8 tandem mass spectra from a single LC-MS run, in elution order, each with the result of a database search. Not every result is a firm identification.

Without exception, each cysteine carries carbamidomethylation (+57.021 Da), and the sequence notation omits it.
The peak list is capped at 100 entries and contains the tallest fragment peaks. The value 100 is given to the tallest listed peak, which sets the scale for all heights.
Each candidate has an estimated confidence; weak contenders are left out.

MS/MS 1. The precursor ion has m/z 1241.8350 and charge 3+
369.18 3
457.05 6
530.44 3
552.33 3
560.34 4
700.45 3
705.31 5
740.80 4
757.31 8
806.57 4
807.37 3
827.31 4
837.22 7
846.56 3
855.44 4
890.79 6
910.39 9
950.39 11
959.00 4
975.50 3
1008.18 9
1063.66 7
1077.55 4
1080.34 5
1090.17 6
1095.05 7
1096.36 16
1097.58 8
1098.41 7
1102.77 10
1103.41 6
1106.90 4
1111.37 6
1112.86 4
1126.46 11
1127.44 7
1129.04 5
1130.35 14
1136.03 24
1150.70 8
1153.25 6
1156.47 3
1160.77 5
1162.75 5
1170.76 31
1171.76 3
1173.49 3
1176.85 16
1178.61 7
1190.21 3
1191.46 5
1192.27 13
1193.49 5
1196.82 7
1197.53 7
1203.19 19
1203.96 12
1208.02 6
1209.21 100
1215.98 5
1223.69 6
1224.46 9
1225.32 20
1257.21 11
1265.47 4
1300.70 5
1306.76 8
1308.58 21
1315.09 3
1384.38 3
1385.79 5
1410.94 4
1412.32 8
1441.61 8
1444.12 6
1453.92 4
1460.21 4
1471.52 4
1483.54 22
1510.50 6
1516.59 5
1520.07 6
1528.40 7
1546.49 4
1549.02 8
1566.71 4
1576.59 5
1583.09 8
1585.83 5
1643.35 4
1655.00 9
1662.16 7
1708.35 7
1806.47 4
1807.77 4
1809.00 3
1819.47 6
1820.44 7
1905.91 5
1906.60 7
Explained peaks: 757.31 [b7] | 806.57 [y6] | 950.39 [y18-NH3++ or y18-H2O++] | 959.00 [y18++] | 1008.18 [y8] | 1126.46 [b21++] | 1136.03 [y31+++] | 1209.21 [precursor-H3PO4+++] | 1224.46 [y23++] | 1471.52 [y13] | 1483.54 [y27++] | 1655.00 [y30++] | 1807.77 [b17-H3PO4] | 1905.91 [b17]
Rank 1: TTDPDRAPS[Phospho]SS[Phospho]PGVDYVSSGDSTGMSSDWYGPQR via the M+1 peak
Match confidence: 15%
Also possible: TTDPDRAPSS[Phospho]S[Phospho]PGVDYVSSGDSTGMSSDWYGPQR via the M+1 peak, probability 15%; TTDPDRAPSSS[Phospho]PGVDYVS[Phospho]SGDSTGMSSDWYGPQR via the M+1 peak, probability 10%; TTDPDRAPSSS[Phospho]PGVDYVSS[Phospho]GDSTGMSSDWYGPQR via the M+1 peak, probability 10%
The fragments leave the site open.

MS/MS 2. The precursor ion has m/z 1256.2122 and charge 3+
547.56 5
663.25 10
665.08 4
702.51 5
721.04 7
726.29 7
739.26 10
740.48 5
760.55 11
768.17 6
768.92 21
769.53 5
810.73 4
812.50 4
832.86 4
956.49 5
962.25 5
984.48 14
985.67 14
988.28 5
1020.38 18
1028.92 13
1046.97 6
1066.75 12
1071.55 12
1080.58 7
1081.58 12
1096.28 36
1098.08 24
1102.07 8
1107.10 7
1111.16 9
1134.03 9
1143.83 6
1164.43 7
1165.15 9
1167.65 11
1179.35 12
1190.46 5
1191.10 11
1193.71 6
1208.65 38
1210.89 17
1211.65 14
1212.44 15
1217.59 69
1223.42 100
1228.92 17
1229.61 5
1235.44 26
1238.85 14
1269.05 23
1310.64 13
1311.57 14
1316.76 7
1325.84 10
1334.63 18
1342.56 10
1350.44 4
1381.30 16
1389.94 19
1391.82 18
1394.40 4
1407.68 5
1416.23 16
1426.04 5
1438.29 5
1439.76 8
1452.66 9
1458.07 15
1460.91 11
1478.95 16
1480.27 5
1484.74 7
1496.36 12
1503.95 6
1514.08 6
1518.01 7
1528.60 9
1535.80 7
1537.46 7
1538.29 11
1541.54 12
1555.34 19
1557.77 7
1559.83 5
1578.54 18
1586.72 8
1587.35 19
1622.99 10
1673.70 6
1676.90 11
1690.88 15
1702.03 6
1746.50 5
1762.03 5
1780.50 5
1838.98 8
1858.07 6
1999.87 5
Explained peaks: 739.26 [y6] | 984.48 [y9] | 1028.92 [b17++] | 1080.58 [y10-H2O] | 1081.58 [y10-NH3] | 1107.10 [b19-H2O++] | 1193.71 [y11-H2O] | 1208.65 [y22++] | 1223.42 [precursor-H3PO4+++] | 1228.92 [b21++ or b22-H3PO4++] | 1269.05 [b22-H2O++] | 1310.64 [y12] | 1325.84 [b23-H2O++] | 1334.63 [b23++] | 1342.56 [b24-H3PO4++] | 1350.44 [b11] | 1381.30 [y25-H2O++] | 1391.82 [b24++] | 1478.95 [b26++] | 1535.80 [y14] | 1557.77 [b28++] | 1622.99 [y15]
Rank 1: SY[Phospho]IVMSPES[Phospho]PVKCSTQ[Deamidated]TSSPQVLNSSASYAENR via the M+1 peak
Match confidence: 30%
Also possible: SYIVMS[Phospho]PES[Phospho]PVKCSTQTSSPQVLNSSASYAENR via the M+2 peak, probability 30%; SY[Phospho]IVMSPES[Phospho]PVKCSTQTSSPQ[Deamidated]VLNSSASYAENR via the M+1 peak, probability 10%; S[Phospho]YIVMSPES[Phospho]PVKCSTQTSSPQVLNSSASYAENR via the M+2 peak, probability 5%

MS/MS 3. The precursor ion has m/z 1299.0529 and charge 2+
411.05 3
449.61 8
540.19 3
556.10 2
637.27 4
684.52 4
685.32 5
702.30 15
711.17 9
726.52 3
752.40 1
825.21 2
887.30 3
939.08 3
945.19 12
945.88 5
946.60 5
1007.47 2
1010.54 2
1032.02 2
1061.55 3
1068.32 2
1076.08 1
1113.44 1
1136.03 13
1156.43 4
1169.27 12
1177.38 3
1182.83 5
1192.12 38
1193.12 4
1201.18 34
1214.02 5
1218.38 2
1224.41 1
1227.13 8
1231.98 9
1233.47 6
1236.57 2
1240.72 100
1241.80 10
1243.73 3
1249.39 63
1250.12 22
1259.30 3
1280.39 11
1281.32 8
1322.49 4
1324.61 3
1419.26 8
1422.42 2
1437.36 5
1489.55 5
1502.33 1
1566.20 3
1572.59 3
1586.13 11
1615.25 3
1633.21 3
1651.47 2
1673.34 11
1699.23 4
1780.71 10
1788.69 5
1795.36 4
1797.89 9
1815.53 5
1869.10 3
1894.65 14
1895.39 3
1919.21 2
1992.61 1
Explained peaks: 685.32 [y7-NH3] | 702.30 [y7] | 825.21 [b7-H3PO4] | 945.19 [y9] | 1192.12 [y20++] | 1249.39 [precursor-H3PO4++] | 1422.42 [b12-H3PO4] | 1651.47 [b13] | 1673.34 [y15] | 1780.71 [b14] | 1788.69 [y16] | 1894.65 [b15]
Rank 1: VNLWKS[Phospho]DSS[Phospho]LETMENPGVMGNK via the M+1 peak
Match confidence: 55%
Also possible: VNLWKS[Phospho]DS[Phospho]SLETMENPGVMGNK via the M+1 peak, probability 10%; VNLWKS[Phospho]DSSLET[Phospho]MENPGVMGNK via the M+1 peak, probability 10%; VNLWKSDS[Phospho]S[Phospho]LETMENPGVMGNK via the M+1 peak, probability 10%
The fragments leave the site open.
Source protein: Phosphatidylinositide phosphatase SAC2 (Inpp5f, Q8CDA1)
Taxon: Mus musculus

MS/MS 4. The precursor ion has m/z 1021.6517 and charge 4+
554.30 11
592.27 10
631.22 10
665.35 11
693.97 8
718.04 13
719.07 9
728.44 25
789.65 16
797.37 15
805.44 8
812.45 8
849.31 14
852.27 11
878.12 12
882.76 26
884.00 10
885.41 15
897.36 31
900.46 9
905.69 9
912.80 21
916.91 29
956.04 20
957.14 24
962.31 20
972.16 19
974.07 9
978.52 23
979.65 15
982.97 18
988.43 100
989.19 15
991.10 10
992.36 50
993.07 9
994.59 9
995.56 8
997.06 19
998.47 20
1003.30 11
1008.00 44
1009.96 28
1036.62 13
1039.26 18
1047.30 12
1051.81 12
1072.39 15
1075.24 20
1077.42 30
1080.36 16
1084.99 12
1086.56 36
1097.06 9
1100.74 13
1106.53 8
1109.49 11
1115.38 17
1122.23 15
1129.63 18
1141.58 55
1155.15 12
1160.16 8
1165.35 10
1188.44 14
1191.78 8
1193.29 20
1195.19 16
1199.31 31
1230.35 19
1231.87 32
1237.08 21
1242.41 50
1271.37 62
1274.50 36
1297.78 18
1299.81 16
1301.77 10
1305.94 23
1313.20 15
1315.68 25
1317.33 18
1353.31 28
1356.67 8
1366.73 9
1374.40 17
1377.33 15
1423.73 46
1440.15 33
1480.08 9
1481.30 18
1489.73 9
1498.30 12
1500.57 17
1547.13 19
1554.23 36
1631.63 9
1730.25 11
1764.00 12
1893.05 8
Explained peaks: 631.22 [y5] | 1086.56 [y18++] | 1106.53 [y9] | 1160.16 [y19++] | 1271.37 [y32+++] | 1423.73 [b25++] | 1440.15 [b26-H3PO4++] | 1554.23 [y26++ or b28-H3PO4++]
Rank 1: AAEPAS[Phospho]S[Phospho]SDTDDDDNLFLTQHDPQDMDLCSQLENK via the M+1 peak
Match confidence: 30%
Also possible: AAEPAS[Phospho]SS[Phospho]DTDDDDNLFLTQHDPQDMDLCSQLENK via the M+1 peak, probability 25%; AAEPASS[Phospho]S[Phospho]DTDDDDNLFLTQHDPQDMDLCSQLENK via the M+1 peak, probability 25%; AAEPAS[Phospho]SSDT[Phospho]DDDDNLFLTQHDPQDMDLCSQLENK via the M+1 peak, probability 5%
The fragments leave the site open.
Source protein: Probable helicase senataxin (Setx, A2AKX3)
Taxon: Mus musculus

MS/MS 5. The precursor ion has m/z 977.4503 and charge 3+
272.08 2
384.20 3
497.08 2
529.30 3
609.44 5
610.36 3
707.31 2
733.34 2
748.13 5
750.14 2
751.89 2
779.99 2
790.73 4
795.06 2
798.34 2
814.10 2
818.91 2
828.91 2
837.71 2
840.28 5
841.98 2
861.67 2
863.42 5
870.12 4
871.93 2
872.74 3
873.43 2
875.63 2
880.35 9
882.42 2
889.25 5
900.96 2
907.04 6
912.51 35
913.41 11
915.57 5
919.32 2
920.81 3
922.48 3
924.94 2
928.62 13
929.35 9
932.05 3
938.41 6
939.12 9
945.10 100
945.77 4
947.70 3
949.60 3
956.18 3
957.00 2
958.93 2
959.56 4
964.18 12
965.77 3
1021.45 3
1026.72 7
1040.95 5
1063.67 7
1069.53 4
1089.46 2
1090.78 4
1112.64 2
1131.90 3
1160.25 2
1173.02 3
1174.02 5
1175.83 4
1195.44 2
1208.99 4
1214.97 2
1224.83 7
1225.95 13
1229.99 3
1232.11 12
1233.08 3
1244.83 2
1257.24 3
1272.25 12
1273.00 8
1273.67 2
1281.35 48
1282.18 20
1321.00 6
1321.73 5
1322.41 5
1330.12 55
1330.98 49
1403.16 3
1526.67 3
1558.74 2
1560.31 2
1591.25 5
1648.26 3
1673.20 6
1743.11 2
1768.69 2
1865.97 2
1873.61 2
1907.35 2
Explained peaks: 272.08 [y2] | 384.20 [b3-H3PO4] | 871.93 [b15-H3PO4++] | 880.35 [y10] | 945.10 [precursor-H3PO4+++] | 964.18 [y19++] | 1063.67 [y22-H3PO4++] | 1272.25 [b24++] | 1281.35 [b25-H3PO4++] | 1330.12 [b25++]
Rank 1: S[Phospho]FS[Phospho]PKSPLELGEKLS[Phospho]PLPGGPGAGDPR
Match confidence: 85%
Also possible: none found
Formula: C120H195N32O47P3
Bond coverage: 4 of 26
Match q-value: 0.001
Source protein: NGFI-A-binding protein 2 (Nab2, Q61127)
Taxon: Mus musculus
Residues the ladder does not order: S1-L8, E9-L17, P18-G24, P26-R27

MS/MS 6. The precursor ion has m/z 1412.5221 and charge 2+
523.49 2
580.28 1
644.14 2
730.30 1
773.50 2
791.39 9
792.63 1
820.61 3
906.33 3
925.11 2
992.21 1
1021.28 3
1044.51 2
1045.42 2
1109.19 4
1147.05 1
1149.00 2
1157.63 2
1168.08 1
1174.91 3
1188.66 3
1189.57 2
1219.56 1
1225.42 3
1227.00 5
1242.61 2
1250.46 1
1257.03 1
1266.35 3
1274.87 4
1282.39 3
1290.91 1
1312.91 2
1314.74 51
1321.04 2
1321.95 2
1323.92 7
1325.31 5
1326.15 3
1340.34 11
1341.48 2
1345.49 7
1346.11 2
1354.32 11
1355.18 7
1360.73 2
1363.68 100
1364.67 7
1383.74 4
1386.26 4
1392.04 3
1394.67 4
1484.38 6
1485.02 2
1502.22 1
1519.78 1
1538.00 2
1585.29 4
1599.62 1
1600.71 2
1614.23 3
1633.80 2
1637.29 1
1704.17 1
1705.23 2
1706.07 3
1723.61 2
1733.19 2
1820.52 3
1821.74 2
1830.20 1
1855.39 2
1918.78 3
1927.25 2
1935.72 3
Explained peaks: 791.39 [y7] | 906.33 [y8] | 1021.28 [y9] | 1044.51 [b9] | 1045.42 [b9 iso1] | 1225.42 [b10] | 1242.61 [b11-H3PO4] | 1340.34 [b11] | 1341.48 [b11 iso1] | 1363.68 [precursor-H3PO4++] | 1386.26 [y12-H3PO4] | 1484.38 [y12] | 1820.52 [b15-H3PO4] | 1935.72 [b16-H3PO4]
Rank 1: LLWKPSGDFT[Phospho]DS[Phospho]ES[Phospho]DDFEEPGGR
Match confidence: 60%
Also possible: LLWKPS[Phospho]GDFTDS[Phospho]ES[Phospho]DDFEEPGGR, probability 35%
The fragments leave the site open.
Source protein: Glycerol-3-phosphate acyltransferase 2, mitochondrial (Gpat2, Q14DK4)
Taxon: Mus musculus

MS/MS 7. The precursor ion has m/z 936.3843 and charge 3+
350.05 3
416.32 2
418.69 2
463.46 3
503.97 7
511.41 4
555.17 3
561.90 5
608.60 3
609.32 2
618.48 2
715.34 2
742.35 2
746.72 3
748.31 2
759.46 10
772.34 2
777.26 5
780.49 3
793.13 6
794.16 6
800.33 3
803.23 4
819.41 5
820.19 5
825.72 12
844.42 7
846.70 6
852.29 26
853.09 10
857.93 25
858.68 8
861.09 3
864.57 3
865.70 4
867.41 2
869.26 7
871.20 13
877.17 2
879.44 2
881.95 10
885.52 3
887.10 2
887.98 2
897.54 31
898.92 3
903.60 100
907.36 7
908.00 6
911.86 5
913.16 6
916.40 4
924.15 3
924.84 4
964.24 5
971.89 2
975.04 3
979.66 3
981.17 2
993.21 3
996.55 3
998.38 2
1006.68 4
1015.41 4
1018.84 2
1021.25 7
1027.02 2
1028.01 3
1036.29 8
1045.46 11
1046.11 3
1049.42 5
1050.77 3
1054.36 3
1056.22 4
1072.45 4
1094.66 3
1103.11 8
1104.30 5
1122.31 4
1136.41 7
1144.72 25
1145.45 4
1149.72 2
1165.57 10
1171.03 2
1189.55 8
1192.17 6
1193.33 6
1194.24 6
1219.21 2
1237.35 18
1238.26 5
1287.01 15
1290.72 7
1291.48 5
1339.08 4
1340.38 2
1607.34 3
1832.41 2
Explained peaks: 748.31 [b6-H3PO4] | 825.72 [y21-H3PO4+++] | 844.42 [b14-H3PO4++] | 852.29 [y15++ or y21-H2O+++] | 857.93 [y21+++] | 867.41 [y16-H3PO4++] | 881.95 [y22+++] | 903.60 [precursor-H3PO4+++] | 916.40 [y16++] | 996.55 [y18-H3PO4++] | 1045.46 [y18++] | 1103.11 [y19++] | 1144.72 [y20-H3PO4++] | 1237.35 [y21-H3PO4++] | 1287.01 [y21++]
Rank 1: YAWT[Phospho]DEEEDANS[Phospho]LTADNLEKFGK via the M+1 peak
Match confidence: 95%
Also possible: none found
Formula: C115H170N28O50P2
Bond coverage: 5 of 22
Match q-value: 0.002
Source protein: Centrosomal protein of 131 kDa (Cep131, Q62036)
Taxon: Mus musculus
Residues the ladder does not order: W3-T4, E8-K23

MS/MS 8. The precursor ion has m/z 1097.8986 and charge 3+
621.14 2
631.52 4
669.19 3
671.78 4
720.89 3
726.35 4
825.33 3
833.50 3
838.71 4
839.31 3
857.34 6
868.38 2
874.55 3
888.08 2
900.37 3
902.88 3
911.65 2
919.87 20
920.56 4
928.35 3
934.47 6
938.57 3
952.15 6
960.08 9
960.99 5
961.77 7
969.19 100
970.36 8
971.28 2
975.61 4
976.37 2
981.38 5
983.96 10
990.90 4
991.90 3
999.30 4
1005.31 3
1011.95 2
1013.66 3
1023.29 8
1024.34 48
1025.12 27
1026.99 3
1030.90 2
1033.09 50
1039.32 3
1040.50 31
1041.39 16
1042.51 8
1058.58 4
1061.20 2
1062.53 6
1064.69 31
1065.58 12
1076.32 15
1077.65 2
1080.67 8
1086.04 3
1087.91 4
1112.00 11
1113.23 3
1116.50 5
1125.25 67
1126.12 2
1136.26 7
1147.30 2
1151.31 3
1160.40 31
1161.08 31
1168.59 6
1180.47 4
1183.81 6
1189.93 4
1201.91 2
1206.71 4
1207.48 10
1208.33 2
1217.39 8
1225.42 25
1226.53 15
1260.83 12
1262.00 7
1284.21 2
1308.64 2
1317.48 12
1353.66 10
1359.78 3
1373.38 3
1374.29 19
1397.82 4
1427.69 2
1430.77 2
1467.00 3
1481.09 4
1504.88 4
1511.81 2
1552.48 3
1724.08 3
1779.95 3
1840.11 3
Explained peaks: 839.31 [b8-H2O] | 857.34 [b8] | 919.87 [y18-H3PO4++] | 960.08 [y18-H2O++] | 969.19 [y18++] | 983.96 [y19-H3PO4++] | 1033.09 [y19++] | 1040.50 [y20-H3PO4++] | 1064.69 [precursor-H3PO4+++] | 1076.32 [y21-H3PO4++] | 1112.00 [y22-H3PO4++] | 1125.25 [b22++ or y21++] | 1160.40 [y22++] | 1207.48 [b12-H2O] | 1208.33 [b12-H2O iso1] | 1217.39 [y23++] | 1225.42 [b12] | 1226.53 [b12 iso1] | 1260.83 [y24++] | 1317.48 [y25++] | 1353.66 [b13]
Rank 1: TEEAILISLAALQPGLTQVGSRPAS[Phospho]PLS[Phospho]GPR via the M+2 peak
Match confidence: 80%
Also possible: TEEAILISLAALQPGLTQVGS[Phospho]RPAS[Phospho]PLSGPR via the M+2 peak, probability 10%
The fragments leave the site open.
Source protein: 28S rRNA (uridine-N(3))-methyltransferase (Spout1, Q3UHX9)
Taxon: Mus musculus

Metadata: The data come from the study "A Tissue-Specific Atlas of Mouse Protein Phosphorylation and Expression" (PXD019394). The sample originates from Mus musculus. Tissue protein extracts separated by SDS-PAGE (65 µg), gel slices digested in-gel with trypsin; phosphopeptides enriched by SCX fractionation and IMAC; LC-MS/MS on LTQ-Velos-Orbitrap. Experimental condition: run type: fraction series; material: testis; extract: phosphopeptides, SCX-IMAC enrichment; fraction: 4. Protease used: trypsin. Fragmentation was done with CID. Fragment tolerance: 0.5 m/z.